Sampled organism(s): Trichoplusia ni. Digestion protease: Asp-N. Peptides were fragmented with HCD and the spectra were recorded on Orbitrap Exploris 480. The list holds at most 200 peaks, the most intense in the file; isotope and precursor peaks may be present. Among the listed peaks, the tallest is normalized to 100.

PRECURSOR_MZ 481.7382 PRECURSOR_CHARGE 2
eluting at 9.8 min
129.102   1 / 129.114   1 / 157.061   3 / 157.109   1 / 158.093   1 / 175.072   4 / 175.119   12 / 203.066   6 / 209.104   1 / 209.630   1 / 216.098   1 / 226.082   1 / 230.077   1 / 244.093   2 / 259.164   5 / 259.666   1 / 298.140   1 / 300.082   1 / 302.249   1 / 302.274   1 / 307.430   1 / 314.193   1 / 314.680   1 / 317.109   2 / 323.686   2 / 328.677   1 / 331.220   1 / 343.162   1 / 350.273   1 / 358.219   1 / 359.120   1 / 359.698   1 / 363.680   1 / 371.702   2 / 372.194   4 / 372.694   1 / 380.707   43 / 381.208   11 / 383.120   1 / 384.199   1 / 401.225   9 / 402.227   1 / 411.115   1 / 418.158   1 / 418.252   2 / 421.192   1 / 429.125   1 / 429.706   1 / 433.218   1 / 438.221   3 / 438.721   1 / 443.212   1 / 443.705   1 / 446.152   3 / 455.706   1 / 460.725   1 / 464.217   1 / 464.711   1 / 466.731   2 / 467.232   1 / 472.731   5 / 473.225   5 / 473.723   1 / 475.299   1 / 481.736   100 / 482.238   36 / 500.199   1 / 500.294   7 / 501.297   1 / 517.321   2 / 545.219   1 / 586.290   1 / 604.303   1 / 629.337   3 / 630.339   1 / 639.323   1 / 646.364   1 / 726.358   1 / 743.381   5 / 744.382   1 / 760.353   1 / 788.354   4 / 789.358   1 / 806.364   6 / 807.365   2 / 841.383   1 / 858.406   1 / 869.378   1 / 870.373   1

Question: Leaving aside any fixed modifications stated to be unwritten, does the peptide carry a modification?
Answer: None to report.

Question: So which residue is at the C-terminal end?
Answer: R = arginine.

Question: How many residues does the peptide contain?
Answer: It contains 8 residues.

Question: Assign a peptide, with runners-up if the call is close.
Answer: SDNEVSRR (secure)

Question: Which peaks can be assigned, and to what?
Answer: 481.736 [precursor(2+)], 380.707 [y(6)(2+)], 482.238 [precursor(2+) iso1], 175.119 [y(1)], 381.208 [y(6)(2+) iso1], 401.225 [y(3)-NH3], 500.294 [y(4)-NH3], 203.066 [b(2)], 743.381 [y(6)-NH3], 259.164 [y(4)(2+)], 472.731 [precursor-H2O(2+)], 473.225 [precursor-NH3(2+)], 175.072 [a(2)], 372.194 [y(6)-NH3(2+)], 788.354 [b(7)], 629.337 [y(5)-NH3], 446.152 [b(4)], 438.221 [y(7)(2+)], 317.109 [b(3)], 517.321 [y(4)], 244.093 [internal NE], 418.252 [y(3)], 371.702 [y(6)-H2O(2+)], 323.686 [y(5)(2+)], 473.723 [precursor-NH3(2+) iso1], 744.382 [y(6)-NH3 iso1], 429.706 [y(7)-NH3(2+)], 438.721 [y(7)(2+) iso1], 314.680 [y(5)-H2O(2+)], 789.358 [b(7) iso1], 216.098 [internal NE-CO], 858.406 [y(7)-NH3], 646.364 [y(5)], 429.125 [b(4)-NH3], 418.158 [a(4)], 259.666 [y(4)(2+) iso1], 314.193 [y(2)-NH3], 226.082 [internal NE-H2O], 630.339 [y(5)-NH3 iso1], 230.077 [internal DN], 501.297 [y(4)-NH3 iso1], 402.227 [y(3)-NH3 iso1], 300.082 [b(3)-NH3], 545.219 [b(5)], 372.694 [y(6)-NH3(2+) iso1], 157.109 [y(1)-H2O], 129.114 [R immonium], 359.120 [internal DNE], 343.162 [internal NEV], 158.093 [y(1)-NH3], 331.220 [y(2)]

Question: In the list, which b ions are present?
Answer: b2, b3, b4, b5 and b7.

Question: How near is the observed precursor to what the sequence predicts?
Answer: Calculation gives m/z 481.7361, hence an error of +4.3 ppm.

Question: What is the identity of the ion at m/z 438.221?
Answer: m/z 438.221, ion y(7)(2+), the last 7 residues (DNEVSRR), charge 2+.